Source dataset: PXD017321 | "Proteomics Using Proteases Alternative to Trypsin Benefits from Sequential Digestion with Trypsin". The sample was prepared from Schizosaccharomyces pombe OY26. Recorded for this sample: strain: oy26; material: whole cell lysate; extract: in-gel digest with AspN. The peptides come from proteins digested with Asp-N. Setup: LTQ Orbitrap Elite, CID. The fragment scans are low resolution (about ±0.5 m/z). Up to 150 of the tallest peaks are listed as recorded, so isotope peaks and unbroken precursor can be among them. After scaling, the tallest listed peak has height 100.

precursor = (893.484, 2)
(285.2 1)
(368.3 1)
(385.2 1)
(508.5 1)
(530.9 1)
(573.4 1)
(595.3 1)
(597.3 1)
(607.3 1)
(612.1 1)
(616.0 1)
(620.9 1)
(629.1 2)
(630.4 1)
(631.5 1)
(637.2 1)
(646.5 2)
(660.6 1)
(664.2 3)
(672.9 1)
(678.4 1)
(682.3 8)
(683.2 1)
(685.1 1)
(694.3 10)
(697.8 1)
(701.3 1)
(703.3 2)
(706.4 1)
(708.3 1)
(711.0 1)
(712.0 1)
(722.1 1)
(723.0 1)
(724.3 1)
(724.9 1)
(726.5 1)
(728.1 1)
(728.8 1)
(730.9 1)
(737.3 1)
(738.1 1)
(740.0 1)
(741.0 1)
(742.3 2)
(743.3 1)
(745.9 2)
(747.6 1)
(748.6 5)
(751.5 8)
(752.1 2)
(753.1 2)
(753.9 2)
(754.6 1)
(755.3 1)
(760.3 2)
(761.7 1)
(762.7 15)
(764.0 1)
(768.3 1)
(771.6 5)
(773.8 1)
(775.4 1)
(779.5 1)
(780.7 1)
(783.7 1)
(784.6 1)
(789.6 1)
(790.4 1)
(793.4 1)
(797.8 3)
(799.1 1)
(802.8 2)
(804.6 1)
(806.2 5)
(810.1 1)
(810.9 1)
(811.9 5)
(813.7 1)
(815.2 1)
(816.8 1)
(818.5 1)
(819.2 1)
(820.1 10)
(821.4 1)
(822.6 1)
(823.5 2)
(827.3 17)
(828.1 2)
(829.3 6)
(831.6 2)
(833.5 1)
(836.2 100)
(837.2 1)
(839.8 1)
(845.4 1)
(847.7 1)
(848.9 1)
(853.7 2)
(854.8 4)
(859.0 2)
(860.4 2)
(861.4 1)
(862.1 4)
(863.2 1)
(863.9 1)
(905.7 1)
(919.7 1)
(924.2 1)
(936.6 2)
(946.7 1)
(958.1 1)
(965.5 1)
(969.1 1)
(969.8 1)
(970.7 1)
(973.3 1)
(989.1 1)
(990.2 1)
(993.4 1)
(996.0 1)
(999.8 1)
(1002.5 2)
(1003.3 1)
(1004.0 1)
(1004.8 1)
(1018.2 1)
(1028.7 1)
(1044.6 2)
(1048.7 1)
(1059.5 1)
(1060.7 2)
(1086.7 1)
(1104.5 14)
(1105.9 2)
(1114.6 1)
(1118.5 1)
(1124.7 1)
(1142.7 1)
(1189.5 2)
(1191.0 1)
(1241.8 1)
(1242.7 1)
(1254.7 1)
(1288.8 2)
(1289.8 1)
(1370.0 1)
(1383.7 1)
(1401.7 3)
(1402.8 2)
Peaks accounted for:
y6: 742.3
y10: 1189.5
y12: 1401.7
y14 2+: 836.2
b13 2+: 751.5
b14 2+: 820.1
y14-H2O 2+ or y14-NH3 2+: 827.3
y6 isotope: 743.3
y12 isotope: 1402.8
Sequence: DIRIVGYARSKIEHE
Conf.: 0.99
Alternative assignments: none found
Modified residues: none | Chemical formula: C78H128N24O24 | Theoretical neutral mass: 1784.9533 Da | Matched intensity: 39% | Protein: Glucose-6-phosphate 1-dehydrogenase (zwf1, O00091) | Residues: 44-58 | Taxon: Schizosaccharomyces pombe | Measured neutral mass: 1784.953 Da